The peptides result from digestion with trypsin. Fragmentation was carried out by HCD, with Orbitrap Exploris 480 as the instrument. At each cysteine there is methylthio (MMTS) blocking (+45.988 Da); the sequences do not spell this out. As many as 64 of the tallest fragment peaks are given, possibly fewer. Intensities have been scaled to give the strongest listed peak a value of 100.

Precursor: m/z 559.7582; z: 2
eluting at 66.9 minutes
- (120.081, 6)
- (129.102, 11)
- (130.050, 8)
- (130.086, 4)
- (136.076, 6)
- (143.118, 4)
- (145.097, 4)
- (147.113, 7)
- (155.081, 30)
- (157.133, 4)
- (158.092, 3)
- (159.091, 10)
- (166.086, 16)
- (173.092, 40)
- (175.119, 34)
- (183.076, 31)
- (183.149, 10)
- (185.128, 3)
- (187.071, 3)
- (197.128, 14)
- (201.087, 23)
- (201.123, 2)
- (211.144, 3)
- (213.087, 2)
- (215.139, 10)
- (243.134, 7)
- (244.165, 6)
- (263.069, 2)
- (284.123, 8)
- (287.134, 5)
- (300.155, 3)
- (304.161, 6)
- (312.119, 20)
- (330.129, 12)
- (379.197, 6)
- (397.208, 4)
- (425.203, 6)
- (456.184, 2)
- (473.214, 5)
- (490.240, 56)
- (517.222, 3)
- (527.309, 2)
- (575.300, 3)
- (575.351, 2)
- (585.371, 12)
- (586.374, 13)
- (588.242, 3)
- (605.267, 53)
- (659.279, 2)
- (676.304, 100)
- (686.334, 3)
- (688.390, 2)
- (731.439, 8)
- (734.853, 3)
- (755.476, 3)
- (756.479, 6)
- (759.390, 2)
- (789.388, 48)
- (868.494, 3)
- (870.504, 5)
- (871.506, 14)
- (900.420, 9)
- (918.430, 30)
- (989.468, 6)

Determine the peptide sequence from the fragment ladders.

From precursor m/z 559.7582 and charge 2+, the neutral mass comes to 1117.502 Da.

For the y series, read from the C-terminus and start from water plus a proton (19.018):
y1 175.119: +156.101 = R
y2 304.161: +129.042 = E
y3 490.240: +186.079 = W
y4 605.267: +115.027 = D
y5 676.304: +71.037 = A
y6 789.388: +113.084 = L/I
y7 918.430: +129.042 = E
y8 989.468: +71.038 = A
Intact peptide (MH+) less the final y ion: 129.04 = E

The b series goes from the N-terminus, and its starting value is a proton (1.007):
b2 201.087: +200.080 = a gap that fits A + E (order open)
b3 330.129: +129.042 = E

Answer: the peptide is EAELADWER, with calculated mass 1117.504 Da. The ladders do not distinguish L from I.

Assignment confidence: 0.99
Annotated peaks: 157.133 is int(LA-CO), 158.092 is y1-NH3, 159.091 is imm(W), 173.092 is a2, 175.119 is y1, 183.076 is b2-H2O, 185.128 is int(LA), 187.071 is int(AD), 201.087 is b2, 215.139 is int(EL-CO), 243.134 is int(EL), 287.134 is y2-NH3, 300.155 is int(LAD), 304.161 is y2, 312.119 is b3-H2O, 330.129 is b3, 425.203 is b4-H2O, 473.214 is y3-NH3, 490.240 is y3, 588.242 is y4-NH3, 605.267 is y4, 659.279 is y5-NH3, 676.304 is y5, 789.388 is y6, 900.420 is y7-H2O, 918.430 is y7, 989.468 is y8